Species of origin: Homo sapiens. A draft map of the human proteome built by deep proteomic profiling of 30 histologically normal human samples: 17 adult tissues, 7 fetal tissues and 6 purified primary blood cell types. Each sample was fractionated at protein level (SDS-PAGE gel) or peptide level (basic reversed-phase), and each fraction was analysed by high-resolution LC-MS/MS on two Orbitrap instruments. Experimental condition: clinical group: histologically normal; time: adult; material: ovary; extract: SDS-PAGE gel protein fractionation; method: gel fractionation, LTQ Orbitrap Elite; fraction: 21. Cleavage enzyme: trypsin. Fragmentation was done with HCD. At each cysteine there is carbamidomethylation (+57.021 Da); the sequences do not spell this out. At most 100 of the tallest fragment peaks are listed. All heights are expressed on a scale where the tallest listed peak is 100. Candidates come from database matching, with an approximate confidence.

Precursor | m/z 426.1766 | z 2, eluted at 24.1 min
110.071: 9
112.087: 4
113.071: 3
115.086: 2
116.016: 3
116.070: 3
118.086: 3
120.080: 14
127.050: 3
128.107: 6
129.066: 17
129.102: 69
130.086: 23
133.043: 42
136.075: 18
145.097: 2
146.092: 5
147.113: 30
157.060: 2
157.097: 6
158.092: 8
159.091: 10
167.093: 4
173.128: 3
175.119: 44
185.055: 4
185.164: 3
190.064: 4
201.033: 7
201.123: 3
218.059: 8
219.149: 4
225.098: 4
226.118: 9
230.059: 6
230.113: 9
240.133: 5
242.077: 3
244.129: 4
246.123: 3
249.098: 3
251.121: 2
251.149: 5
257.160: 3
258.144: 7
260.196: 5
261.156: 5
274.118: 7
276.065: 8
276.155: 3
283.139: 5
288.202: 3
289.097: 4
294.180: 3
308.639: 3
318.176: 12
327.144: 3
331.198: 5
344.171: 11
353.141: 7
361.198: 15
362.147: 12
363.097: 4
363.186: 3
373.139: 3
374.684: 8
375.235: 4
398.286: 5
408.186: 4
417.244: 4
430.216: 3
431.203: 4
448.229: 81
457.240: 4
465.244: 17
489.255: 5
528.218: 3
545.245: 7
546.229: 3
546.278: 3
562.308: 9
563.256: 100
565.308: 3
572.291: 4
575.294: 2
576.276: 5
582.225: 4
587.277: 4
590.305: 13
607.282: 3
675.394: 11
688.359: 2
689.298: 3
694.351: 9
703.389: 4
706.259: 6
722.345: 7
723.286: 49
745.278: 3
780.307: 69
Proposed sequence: AGCDSWR, probability 99%
Mods: only the fixed ones
Formula: C34H50N12O12S
Calculated monoisotopic mass: 850.3392 Da
Matched intensity: 52%
Bonds covered: 6 of 6
Order not shown by the fragments: none
What each peak is:
112.087	imm R-17
129.066	b2
133.043	imm C(cam)
158.092	y1-17
159.091	imm W
175.119	y1
190.064	internal GC-28
218.059	internal GC
246.123	internal SW-28
274.118	internal SW
276.065	internal CD
289.097	b3
344.171	y2-17
353.141	y5-18^2
361.198	y2
362.147	y5^2
363.097	internal CDS
430.216	y3-18
431.203	y3-17
448.229	y3
545.245	y4-18
546.229	y4-17
563.256	y4
706.259	y5-17
723.286	y5
780.307	y6